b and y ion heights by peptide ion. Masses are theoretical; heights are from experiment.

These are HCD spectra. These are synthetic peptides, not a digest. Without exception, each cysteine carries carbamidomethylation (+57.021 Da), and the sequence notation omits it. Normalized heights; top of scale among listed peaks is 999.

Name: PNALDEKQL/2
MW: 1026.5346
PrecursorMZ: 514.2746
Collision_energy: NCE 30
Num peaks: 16
132.102 370 y1
212.103 999 b2
260.160 410 y2
283.140 759 b3
388.255 310 y3
396.224 200 b4
448.727 310 b8^2+
511.251 390 b5
517.298 450 y4
632.325 819 y5
640.294 240 b6
745.409 450 y6
768.389 440 b7
816.446 440 y7
896.447 90 b8
930.489 480 y8

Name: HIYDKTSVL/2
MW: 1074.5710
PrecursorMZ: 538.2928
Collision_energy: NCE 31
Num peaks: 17
132.102 130 y1
231.170 160 y2
251.150 999 b2
318.202 20 y3
379.695 100 b6^2+
414.214 360 b3
423.211 280 b7^2+
472.745 180 b8^2+
529.241 240 b4
547.345 80 y5
657.336 180 b5
662.372 60 y6
758.383 80 b6
825.435 569 y7
845.415 100 b7
938.519 130 y8
944.484 30 b8

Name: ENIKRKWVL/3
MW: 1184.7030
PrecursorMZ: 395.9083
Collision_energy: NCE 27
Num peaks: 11
132.102 999 y1
231.170 91 y2
244.093 73 b2
351.227 36 y5^2+
385.238 18 b6^2+
415.274 182 y6^2+
471.816 200 y7^2+
478.277 127 b7^2+
527.811 272 b8^2+
545.345 18 y4
829.541 36 y6

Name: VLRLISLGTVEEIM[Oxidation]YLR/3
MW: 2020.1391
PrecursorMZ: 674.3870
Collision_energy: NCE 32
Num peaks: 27
175.119 350 y1
213.160 30 b2
288.203 150 y2
299.655 30 y4^2+
356.197 120 y5^2+
369.261 60 b3
398.276 40 b7^2+
451.266 420 y3
477.311 70 b9^2+
482.345 50 b4
526.845 30 b10^2+
591.366 20 b11^2+
595.429 320 b5
598.302 440 y4
655.888 20 b12^2+
682.461 320 b6
711.386 450 y5
795.545 380 b7
840.428 589 y6
852.567 410 b8
953.614 609 b9
969.471 999 y7
1052.683 200 b10
1068.539 130 y8
1181.725 70 b11
1226.609 50 y10
1310.768 120 b12

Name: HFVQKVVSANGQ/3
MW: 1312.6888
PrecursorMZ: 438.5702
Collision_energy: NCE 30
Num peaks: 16
147.076 999 y1
204.098 256 y2
256.634 23 b4^2+
285.135 767 b2
318.141 23 y3
320.682 46 b5^2+
370.216 372 b6^2+
384.203 337 b3
463.266 174 b8^2+
498.785 256 b9^2+
512.262 581 b4
555.806 81 b10^2+
584.317 558 b11^2+
640.357 256 b5
739.425 81 b6
838.493 93 b7

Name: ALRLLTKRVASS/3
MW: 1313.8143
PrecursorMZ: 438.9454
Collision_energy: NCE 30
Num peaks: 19
106.050 799 y1
185.128 150 b2
193.082 400 y2
284.202 50 b5^2+
324.195 100 y6^2+
341.230 200 b3
374.719 150 y7^2+
454.314 400 b4
476.824 450 b8^2+
519.289 350 y5
526.359 250 b9^2+
561.877 999 b10^2+
565.854 150 y10^2+
567.398 350 b5
605.393 999 b11^2+
622.396 200 y11^2+
647.383 400 y6
668.445 150 b6
748.431 350 y7

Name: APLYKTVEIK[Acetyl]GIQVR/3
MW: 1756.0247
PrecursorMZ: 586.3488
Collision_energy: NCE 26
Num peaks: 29
169.097 140 b2
175.119 40 y1
274.187 30 y2
282.181 40 b3
371.732 210 y6^2+
402.246 160 y3
428.274 150 y7^2+
445.245 20 b4
451.753 50 b8^2+
492.795 20 y8^2+
508.295 30 b9^2+
515.330 90 y4
572.352 999 y5
593.348 100 b10^2+
621.858 20 b11^2+
656.901 160 y11^2+
674.387 20 b6
738.433 380 y12^2+
742.457 400 y6
773.456 40 b7
794.975 480 y13^2+
843.501 130 y14^2+
855.541 120 y7
902.498 190 b8
984.584 70 y8
1015.582 150 b9
1083.652 30 y9
1184.700 70 y10
1185.688 30 b10

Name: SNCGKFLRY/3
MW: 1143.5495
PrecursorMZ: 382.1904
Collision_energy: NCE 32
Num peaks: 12
182.081 80 y1
202.082 70 b2
338.182 250 y2
363.719 50 y5^2+
392.229 80 y6^2+
451.266 450 y3
472.245 240 y7^2+
529.266 30 y8^2+
598.335 999 y4
726.430 150 y5
783.451 310 y6
943.482 30 y7

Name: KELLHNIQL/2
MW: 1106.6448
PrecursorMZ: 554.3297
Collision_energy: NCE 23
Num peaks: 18
132.102 30 y1
258.145 20 b2
260.160 240 y2
368.211 30 b6^2+
371.229 20 b3
373.245 20 y3
424.753 90 b7^2+
484.313 80 b4
487.287 40 y4
488.782 999 b8^2+
621.372 130 b5
624.346 130 y5
735.415 50 b6
737.430 40 y6
848.499 360 b7
850.515 70 y7
976.557 30 b8
979.557 80 y8

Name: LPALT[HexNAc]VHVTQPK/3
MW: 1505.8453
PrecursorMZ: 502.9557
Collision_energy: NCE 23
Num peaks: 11
211.144 538 b2
244.166 384 y2
282.181 307 b3
395.265 154 b4
473.272 231 y4
572.340 231 y5
613.343 154 y9^2+
648.862 845 y10^2+
697.388 999 y11^2+
709.399 307 y6
808.468 154 y7

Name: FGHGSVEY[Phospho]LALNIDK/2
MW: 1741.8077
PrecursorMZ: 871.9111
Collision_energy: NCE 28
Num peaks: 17
147.113 140 y1
262.140 430 y2
342.156 519 b3
375.224 270 y3
399.178 250 b4
489.267 569 y4
571.239 90 b10^2+
602.351 140 y5
769.866 999 y13^2+
798.858 100 b14^2+
957.350 110 b8
1029.502 110 y8
1070.434 270 b9
1158.544 300 y9
1254.555 270 b11
1344.645 140 y11
1401.666 430 y12